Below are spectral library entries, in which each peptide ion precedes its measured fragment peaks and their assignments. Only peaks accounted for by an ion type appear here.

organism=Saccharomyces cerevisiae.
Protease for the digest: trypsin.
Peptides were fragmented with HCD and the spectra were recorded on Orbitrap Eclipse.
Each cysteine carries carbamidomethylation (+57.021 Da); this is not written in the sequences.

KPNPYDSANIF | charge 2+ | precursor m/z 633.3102
166.09[12] (y1)
279.17[9] (y2)
715.33[9] (b6)
802.37[18] (b7)
873.41[28] (b8)
987.45[100] (b9)
1100.53[11] (b10)
Confidence: high, 99%